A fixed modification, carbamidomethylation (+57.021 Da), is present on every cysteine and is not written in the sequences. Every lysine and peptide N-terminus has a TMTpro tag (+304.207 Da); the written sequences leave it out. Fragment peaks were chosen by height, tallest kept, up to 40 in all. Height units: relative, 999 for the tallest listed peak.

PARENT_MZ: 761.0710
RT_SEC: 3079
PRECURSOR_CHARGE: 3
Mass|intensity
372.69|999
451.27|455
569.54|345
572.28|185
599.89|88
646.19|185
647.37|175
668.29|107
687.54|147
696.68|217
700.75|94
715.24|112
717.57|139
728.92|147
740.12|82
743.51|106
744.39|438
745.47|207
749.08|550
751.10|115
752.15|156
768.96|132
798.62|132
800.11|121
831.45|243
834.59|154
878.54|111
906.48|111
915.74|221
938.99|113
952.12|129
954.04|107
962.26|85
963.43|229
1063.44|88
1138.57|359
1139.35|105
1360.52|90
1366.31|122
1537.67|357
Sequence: AELGM(ox)NDSPSQSPPVK [good, 90%]
Modified residues: oxidation on M5
Molecular formula: C85[13C]14H163N21[15N]4O33S
Theoretical neutral mass: 2280.1917 Da
Bonds covered: 4 of 15
Neutral mass: 2280.191 Da
Order not fixed by the main ion series: A1-S8, P9-Q11, P13-V15
Fragment assignments: 451.27 [y1], 744.39 [y4], 372.69 [y4²⁺], 831.45 [y5], 572.28 [y8²⁺], 1138.57 [b8], 569.54 [b8²⁺], 1537.67 [b12], 915.74 [b15²⁺], 745.47 [y4 iso1]

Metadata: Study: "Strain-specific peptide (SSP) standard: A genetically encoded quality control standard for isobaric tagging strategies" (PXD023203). The material is from Mus musculus. Conditions of this sample: material: liver; mixed channels: liver from 8 mouse strains (129S1/SvImJ, A/J, C57BL/6J, CAST/EiJ, NOD/ShiLtJ, NZO/HlLtJ, PWK/PhJ, WSB/EiJ). Proteins were proteolysed with trypsin. Instrument = Orbitrap Eclipse; fragmentation = CID. Fragment tolerance: 0.5 m/z.